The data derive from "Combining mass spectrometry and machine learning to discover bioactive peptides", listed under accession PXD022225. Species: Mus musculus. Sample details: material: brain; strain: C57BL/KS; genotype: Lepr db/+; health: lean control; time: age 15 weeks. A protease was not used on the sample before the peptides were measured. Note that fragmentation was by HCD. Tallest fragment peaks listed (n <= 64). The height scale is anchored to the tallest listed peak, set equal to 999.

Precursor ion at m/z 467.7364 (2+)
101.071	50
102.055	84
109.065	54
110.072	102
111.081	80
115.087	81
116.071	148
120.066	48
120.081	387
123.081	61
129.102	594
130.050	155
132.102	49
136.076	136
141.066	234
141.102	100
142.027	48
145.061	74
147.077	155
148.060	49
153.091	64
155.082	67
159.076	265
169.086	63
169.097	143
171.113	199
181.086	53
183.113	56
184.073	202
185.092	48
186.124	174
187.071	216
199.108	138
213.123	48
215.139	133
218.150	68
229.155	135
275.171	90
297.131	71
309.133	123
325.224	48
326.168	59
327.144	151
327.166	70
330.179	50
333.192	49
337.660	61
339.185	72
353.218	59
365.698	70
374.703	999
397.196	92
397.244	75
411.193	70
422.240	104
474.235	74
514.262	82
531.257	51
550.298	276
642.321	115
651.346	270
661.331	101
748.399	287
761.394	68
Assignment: ADPTGAFGKA (very high, 99%)
Mods: none; Monoisotopic mass: 933.4556 Da; Bonds covered: 6 of 9; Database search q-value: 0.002; Organism: Mus musculus; Residues the ladder does not order: A1-D2, G5-A6, K9-A10
Interpreted peaks:
101.071	50 = ?
102.055	84 = ?
109.065	54 = ?
110.072	102 = ?
111.081	80 = ?
115.087	81 = ?
116.071	148 = ?
120.066	48 = ?
120.081	387 = Imm-F
123.081	61 = ?
129.102	594 = ?
130.050	155 = ?
132.102	49 = ?
136.076	136 = ?
141.066	234 = ?
141.102	100 = ?
142.027	48 = ?
145.061	74 = ?
147.077	155 = ?
148.060	49 = ?
153.091	64 = ?
155.082	67 = ?
159.076	265 = a2+
169.086	63 = ?
169.097	143 = ?
171.113	199 = ?
181.086	53 = ?
183.113	56 = ?
184.073	202 = ?
185.092	48 = ?
186.124	174 = ?
187.071	216 = b2+
199.108	138 = ?
213.123	48 = ?
215.139	133 = ?
218.150	68 = y2+
229.155	135 = ?
275.171	90 = y3+
297.131	71 = ?
309.133	123 = ?
325.224	48 = ?
326.168	59 = ?
327.144	151 = ?
327.166	70 = int. PTGA
330.179	50 = ?
333.192	49 = int. FGK
337.660	61 = ?
339.185	72 = ?
353.218	59 = ?
365.698	70 = y8-H2O++
374.703	999 = y8++
397.196	92 = ?
397.244	75 = ?
411.193	70 = ?
422.240	104 = y4+
474.235	74 = int. PTGAF
514.262	82 = ?
531.257	51 = int. PTGAFG
550.298	276 = y6+
642.321	115 = ?
651.346	270 = y7+
661.331	101 = ?
748.399	287 = y8+
761.394	68 = ?